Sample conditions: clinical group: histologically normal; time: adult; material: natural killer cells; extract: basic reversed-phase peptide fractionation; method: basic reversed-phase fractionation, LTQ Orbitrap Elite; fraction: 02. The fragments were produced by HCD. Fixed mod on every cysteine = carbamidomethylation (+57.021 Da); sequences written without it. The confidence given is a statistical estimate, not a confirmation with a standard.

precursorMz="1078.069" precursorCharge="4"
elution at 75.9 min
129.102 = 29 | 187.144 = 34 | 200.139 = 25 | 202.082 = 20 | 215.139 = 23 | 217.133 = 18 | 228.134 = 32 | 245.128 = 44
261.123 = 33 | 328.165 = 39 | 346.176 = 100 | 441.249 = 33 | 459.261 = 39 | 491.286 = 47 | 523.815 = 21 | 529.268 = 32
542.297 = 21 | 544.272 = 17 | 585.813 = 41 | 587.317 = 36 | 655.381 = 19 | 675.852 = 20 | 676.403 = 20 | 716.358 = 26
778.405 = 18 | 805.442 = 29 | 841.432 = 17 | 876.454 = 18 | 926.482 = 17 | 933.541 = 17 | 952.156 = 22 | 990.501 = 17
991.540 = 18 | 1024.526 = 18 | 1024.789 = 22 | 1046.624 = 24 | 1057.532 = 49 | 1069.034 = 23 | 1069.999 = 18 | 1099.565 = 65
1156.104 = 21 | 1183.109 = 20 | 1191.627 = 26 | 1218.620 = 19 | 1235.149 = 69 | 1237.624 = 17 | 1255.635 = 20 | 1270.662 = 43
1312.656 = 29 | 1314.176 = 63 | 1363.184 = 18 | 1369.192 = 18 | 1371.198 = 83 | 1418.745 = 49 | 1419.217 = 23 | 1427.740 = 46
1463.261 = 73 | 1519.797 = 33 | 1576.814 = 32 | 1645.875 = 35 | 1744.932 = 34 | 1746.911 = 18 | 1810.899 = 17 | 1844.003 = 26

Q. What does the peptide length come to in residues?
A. Length: 40 residues.

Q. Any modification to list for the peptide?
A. No, none.

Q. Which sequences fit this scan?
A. LTPFTIQENLNLALNSASAIGCHVVNIGAEDLKEGKPYLV (confidence 99%)

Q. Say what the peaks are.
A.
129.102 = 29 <unassigned> | 187.144 = 34 <a2> | 200.139 = 25 <NL-CO internal> | 202.082 = 20 <NS internal> | 215.139 = 23 <b2> | 217.133 = 18 <PF-CO internal> | 228.134 = 32 <NL internal> | 245.128 = 44 <PF internal>
261.123 = 33 <PY internal> | 328.165 = 39 <TPF-H2O internal> | 346.176 = 100 <TPF internal> | 441.249 = 33 <b4-H2O> | 459.261 = 39 <b4> | 491.286 = 47 <y4> | 523.815 = 21 <y9++> | 529.268 = 32 <unassigned>
542.297 = 21 <b5-H2O> | 544.272 = 17 <unassigned> | 585.813 = 41 <unassigned> | 587.317 = 36 <PFTIQ internal> | 655.381 = 19 <b6-H2O> | 675.852 = 20 <unassigned> | 676.403 = 20 <y6> | 716.358 = 26 <PFTIQE internal>
778.405 = 18 <unassigned> | 805.442 = 29 <y7> | 841.432 = 17 <unassigned> | 876.454 = 18 <y25+++> | 926.482 = 17 <unassigned> | 933.541 = 17 <y8> | 952.156 = 22 <y27+++> | 990.501 = 17 <unassigned>
991.540 = 18 <unassigned> | 1024.526 = 18 <unassigned> | 1024.789 = 22 <unassigned> | 1046.624 = 24 <y9> | 1057.532 = 49 <unassigned> | 1069.034 = 23 <unassigned> | 1069.999 = 18 <unassigned> | 1099.565 = 65 <y20++>
1156.104 = 21 <y21++> | 1183.109 = 20 <y22-NH3++> | 1191.627 = 26 <y22++> | 1218.620 = 19 <unassigned> | 1235.149 = 69 <y23++> | 1237.624 = 17 <unassigned> | 1255.635 = 20 <unassigned> | 1270.662 = 43 <y24++>
1312.656 = 29 <unassigned> | 1314.176 = 63 <y25++> | 1363.184 = 18 <unassigned> | 1369.192 = 18 <unassigned> | 1371.198 = 83 <y26++> | 1418.745 = 49 <y13> | 1419.217 = 23 <y27-NH3++> | 1427.740 = 46 <y27++>
1463.261 = 73 <y28++> | 1519.797 = 33 <y29++> | 1576.814 = 32 <y30++> | 1645.875 = 35 <y15> | 1744.932 = 34 <y16> | 1746.911 = 18 <unassigned> | 1810.899 = 17 <unassigned> | 1844.003 = 26 <y17>

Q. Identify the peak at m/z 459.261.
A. m/z 459.261 is b4: the first 4 residues (LTPF), charge 1+.